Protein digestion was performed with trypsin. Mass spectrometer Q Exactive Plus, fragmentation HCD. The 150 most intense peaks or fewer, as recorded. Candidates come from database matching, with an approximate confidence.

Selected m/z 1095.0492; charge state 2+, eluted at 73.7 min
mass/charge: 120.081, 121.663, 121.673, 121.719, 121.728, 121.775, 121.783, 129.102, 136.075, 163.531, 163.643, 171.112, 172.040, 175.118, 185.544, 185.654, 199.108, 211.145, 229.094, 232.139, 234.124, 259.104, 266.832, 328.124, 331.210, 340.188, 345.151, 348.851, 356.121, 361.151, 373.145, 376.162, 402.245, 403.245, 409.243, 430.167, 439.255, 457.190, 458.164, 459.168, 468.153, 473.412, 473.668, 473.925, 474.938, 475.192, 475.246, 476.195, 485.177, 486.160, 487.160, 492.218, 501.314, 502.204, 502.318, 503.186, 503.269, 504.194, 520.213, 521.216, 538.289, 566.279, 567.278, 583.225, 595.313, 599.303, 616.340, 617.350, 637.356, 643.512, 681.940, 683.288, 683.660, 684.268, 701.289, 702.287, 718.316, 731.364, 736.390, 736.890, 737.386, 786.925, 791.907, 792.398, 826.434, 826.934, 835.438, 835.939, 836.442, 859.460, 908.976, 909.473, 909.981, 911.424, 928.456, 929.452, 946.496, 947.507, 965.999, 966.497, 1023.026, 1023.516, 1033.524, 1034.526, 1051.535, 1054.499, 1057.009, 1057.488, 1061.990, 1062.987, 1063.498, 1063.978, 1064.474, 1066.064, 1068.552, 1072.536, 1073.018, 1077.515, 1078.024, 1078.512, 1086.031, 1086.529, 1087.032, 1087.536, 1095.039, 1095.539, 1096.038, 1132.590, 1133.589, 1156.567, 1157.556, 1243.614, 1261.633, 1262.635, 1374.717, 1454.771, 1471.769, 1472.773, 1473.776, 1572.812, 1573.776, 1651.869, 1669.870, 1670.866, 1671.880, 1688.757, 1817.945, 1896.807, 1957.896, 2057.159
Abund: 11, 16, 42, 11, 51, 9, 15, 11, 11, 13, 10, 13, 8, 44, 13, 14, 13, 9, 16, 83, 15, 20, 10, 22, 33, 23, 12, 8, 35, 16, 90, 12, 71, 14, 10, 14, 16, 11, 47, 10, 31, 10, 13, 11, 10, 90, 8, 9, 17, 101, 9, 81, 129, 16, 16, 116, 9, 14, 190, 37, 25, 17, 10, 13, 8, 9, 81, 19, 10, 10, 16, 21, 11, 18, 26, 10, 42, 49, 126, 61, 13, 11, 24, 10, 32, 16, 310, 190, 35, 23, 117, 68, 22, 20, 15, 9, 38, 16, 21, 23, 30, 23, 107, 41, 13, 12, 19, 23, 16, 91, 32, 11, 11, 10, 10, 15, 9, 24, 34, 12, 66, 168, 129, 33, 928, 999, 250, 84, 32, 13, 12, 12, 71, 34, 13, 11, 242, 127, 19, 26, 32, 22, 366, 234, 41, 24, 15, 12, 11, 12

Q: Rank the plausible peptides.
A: SGNNFPTPLEVSSKDDVAVGR (firm)

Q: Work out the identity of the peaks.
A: 175.118 (y1 +R); 232.139 (y2 +G); 331.210 (y3 +V); 402.245 (y4 +A); 501.314 (y5 +V); 616.340 (y6 +D); 731.364 (y7 +D); 859.460 (y8 +K); 946.496 (y9 +S); 1033.524 (y10 +S); 1132.590 (y11 +V); 1261.633 (y12 +E); 1374.717 (y13 +L); 1471.769 (y14 +P); 736.390 (y14++); 1572.812 (y15 +T); 786.925 (y15++); 1669.870 (y16 +P); 835.438 (y16++); 908.976 (y17++ +F); 965.999 (y18++ +N); 1023.026 (y19++ +N); 1051.535 (y20++ +G); 259.104 (b3 +SGN); 373.145 (b4 +N); 520.213 (b5 +F); 718.316 (b7 +PT); 928.456 (b9 +PL); 1057.488 (b10 +E); 1156.567 (b11 +V); 1243.614 (b12 +S); 1688.757 (b16); 599.303 (y6-NH3); 1651.869 (y16-H2O); 826.434 (y16-H2O++); 356.121 (b4-NH3); 502.204 (b5-H2O); 503.186 (b5-NH3); 701.289 (b7-NH3); 911.424 (b9-NH3); 345.151 (a4); 492.218 (a5); 1086.031 (p-H2O++); 1086.529 (p-NH3++); 1095.039 (p++); 171.112 (internal-VA); 199.108 (internal-PT); 211.145 (internal-PL); 229.094 (internal-NN); 340.188 (internal-PLE); 376.162 (internal-NNF); 409.243 (internal-PTPL); 439.255 (internal-PLEV); 538.289 (internal-PTPLE); 637.356 (internal-PTPLEV); 120.081 (imm. F); 403.245 (y4 isotope); 502.318 (y5 isotope); 504.194 (b5-NH3 isotope); 521.216 (b5 isotope); 702.287 (b7-NH3 isotope); 736.890 (y14++ isotope); 737.386 (y14++ 2nd isotope); 826.934 (y16-H2O++ isotope); 835.939 (y16++ isotope); 836.442 (y16++ 2nd isotope); 909.473 (y17++ isotope); 909.981 (y17++ 2nd isotope); 929.452 (b9 isotope); 947.507 (y9 isotope); 966.497 (y18++ isotope); 1034.526 (y10 isotope); 1087.032 (p-NH3++ isotope); 1087.536 (p-NH3++ 2nd isotope); 1095.539 (p++ isotope); 1096.038 (p++ 2nd isotope); 1133.589 (y11 isotope); 1262.635 (y12 isotope); 1472.773 (y14 isotope); 1473.776 (y14 2nd isotope); 1670.866 (y16 isotope); 1671.880 (y16 2nd isotope)

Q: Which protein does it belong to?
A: aspartate-semialdehyde dehydrogenase (AXG93_369s1070, A0A176VTS1), residues 439 to 459; the same sequence is also encoded elsewhere (other genes: 1).

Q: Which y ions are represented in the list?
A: y1, y2, y3, y4, y5, y6, y7, y8, y9, y10, y11, y12, y13, y14, y15, y16, y17, y18, y19 and y20.

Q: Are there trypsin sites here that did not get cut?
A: Cleavage did not occur after K14; the total is 1.